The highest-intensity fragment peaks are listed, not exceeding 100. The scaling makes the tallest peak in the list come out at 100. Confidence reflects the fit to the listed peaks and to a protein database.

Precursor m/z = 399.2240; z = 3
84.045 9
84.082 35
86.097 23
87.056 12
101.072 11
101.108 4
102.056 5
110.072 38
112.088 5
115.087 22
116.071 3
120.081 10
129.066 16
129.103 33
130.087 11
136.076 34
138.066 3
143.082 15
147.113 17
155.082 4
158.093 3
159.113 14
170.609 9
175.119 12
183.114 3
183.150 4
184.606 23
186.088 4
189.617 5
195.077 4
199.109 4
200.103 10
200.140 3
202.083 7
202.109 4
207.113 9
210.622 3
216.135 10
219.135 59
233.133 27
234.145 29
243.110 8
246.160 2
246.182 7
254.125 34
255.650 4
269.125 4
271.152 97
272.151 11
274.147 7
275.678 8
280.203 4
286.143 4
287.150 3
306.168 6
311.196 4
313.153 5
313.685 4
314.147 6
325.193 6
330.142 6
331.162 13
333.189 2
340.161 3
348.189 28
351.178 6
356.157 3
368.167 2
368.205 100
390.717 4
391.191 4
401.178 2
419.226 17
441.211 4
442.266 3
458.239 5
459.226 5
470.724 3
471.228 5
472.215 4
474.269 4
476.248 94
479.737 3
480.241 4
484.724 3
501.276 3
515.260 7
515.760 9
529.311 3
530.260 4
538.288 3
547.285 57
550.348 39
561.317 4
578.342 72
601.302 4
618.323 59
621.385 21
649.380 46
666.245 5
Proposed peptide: NRPPLAAGANSK
Confidence: confident
PTMs: none
Elemental formula: C50H86N18O16
Theoretical neutral mass: 1194.6469 Da
Precursor mass error: +2.7 ppm
Bonds covered: 10 of 11
Source protein: Lamina-associated polypeptide 2, isoforms alpha/zeta (Tmpo, Q61033)
Location: 49-60
Species: Mus musculus
Residues the ladder does not order: N1-R2
Fragment annotation: y1 147.113, y2 234.145, y3 348.189, y4 419.226, y5 476.248, y6 547.285, y6^2+ 274.147, y7 618.323, b2 271.152, b3 368.205, b3^2+ 184.606, b4^2+ 233.133, b5 578.342, b6 649.380, b6^2+ 325.193, y1-H2O 129.103, y1-NH3 130.087, y2-H2O 216.135, y3-NH3 331.162, y5-H2O 458.239, y5-NH3 459.226, y6-NH3 530.260, b2-NH3 254.125, b3-NH3 351.178, b5-NH3 561.317, a1 87.056, a5 550.348, a6 621.385, internal AG-CO 101.072, internal AA-CO 115.087, internal AG 129.066, internal AA 143.082, internal AN-CO 158.093, internal AN 186.088, internal AAG 200.103, internal NS 202.083, internal GAN 243.110, internal AGAN 314.147, internal GANS 330.142, imm K-NH3 84.082, imm L/I 86.097, imm K 101.108, imm R-NH3 112.088

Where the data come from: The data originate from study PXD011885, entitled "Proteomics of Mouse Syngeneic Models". Source organism: Mus musculus. Cleaved with trypsin. Instrument = Q Exactive; fragmentation = HCD.